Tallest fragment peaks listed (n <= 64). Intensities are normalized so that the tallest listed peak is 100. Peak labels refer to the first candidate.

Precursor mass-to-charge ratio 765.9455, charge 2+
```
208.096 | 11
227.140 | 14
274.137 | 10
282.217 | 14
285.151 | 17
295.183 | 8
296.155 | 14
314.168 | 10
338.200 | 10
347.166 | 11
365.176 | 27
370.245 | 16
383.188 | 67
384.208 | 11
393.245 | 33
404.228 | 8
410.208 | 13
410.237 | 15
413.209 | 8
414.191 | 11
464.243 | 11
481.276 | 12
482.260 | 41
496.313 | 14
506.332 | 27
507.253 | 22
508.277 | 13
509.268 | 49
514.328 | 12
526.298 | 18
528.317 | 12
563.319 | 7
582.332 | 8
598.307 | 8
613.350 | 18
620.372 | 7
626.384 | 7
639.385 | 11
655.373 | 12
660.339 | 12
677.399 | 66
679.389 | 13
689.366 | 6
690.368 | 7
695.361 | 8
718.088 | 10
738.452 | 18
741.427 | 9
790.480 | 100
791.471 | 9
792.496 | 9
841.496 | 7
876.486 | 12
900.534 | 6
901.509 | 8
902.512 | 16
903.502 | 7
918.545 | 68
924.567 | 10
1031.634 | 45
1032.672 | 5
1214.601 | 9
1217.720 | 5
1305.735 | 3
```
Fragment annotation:
y7	790.480
y8	918.545
y11	1217.720
b3	314.168
b6	613.350
b7	741.427
y8-H2O	900.534
y8-NH3	901.509
b4-H2O	383.188
Ranked matches: {"IEASIVQTVRSSIK": 0.50, "IEASVIQTVRSSIK": 0.05}

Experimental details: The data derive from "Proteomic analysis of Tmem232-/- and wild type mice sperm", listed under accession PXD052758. The biological source of the sample is Mus musculus. Sample conditions: material: sperm from caudal epididymis; time: 8 weeks old; multiplexed genotypes: Tmem232 knockout and wild type. Digestion of the proteins employed trypsin. Instrument used: timsTOF Pro. Charge deconvolution was applied to those fragments whose charge was readable.